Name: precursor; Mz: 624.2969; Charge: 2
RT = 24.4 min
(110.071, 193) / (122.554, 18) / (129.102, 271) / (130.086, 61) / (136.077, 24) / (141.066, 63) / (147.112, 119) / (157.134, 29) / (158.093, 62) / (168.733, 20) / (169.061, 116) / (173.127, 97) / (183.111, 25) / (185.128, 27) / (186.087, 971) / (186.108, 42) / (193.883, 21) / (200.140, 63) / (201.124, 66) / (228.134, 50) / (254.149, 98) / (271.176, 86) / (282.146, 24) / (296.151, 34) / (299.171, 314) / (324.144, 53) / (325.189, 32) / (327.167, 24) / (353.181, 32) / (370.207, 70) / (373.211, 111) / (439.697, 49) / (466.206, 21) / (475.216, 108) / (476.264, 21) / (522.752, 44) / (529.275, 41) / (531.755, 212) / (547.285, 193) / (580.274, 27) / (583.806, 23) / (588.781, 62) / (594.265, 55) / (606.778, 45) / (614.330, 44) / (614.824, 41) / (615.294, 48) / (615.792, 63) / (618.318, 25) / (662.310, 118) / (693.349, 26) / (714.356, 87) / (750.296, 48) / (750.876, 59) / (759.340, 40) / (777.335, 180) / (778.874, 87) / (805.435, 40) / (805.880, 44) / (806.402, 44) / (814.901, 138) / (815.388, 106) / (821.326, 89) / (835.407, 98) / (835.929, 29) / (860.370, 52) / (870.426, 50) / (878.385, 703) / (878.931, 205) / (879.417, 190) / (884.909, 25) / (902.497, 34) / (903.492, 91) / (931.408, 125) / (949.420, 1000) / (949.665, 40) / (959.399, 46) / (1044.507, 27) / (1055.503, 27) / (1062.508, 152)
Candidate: ANIATDDERDK
Confidence: 0.99
Next best: none close
Elemental formula: C49H82N16O22
Precursor error: +0.2 ppm
Explained intensity: 66%
Backbone bonds with an ion: 8 of 10
Observed mass: 1246.579 Da
Ion assignments:
- y1-H2O+, 129.102
- y1-NH3+, 130.086
- y1+, 147.112
- internal-IA-CO, 157.134
- a2+, 158.093
- b2-NH3+, 169.061
- internal-IA, 185.128
- b2+, 186.087
- internal-NI-CO, 200.140
- internal-NI, 228.134
- a3+, 271.176
- b3-NH3+, 282.146
- b3+, 299.171
- b4-NH3+, 353.181
- b4+, 370.207
- y7++, 439.697
- y8-H2O++, 466.206
- y8++, 475.216
- y9-H2O++, 522.752
- y4-H2O+, 529.275
- y9++, 531.755
- y4+, 547.285
- y10++, 588.781
- precursor-H2O++, 615.294
- precursor-NH3++, 615.792
- y5+, 662.310
- y6+, 777.335
- y7-H2O+, 860.370
- y7+, 878.385
- y8-H2O+, 931.408
- y8+, 949.420
- y9-H2O+, 1044.507
- y9+, 1062.508

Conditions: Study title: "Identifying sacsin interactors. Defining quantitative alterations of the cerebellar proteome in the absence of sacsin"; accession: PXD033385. The study's record names Homo sapiens and Mus musculus. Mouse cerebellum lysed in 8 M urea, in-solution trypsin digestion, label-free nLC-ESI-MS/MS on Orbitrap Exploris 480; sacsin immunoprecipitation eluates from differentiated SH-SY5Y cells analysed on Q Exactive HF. Sample details: strain: C57BL/6; material: cerebellum; genotype: Sacs knockout; extract: whole tissue lysate (8 M urea); method: Orbitrap Exploris 480. Enzymatic digestion was performed using trypsin. Fragment ions were generated by HCD.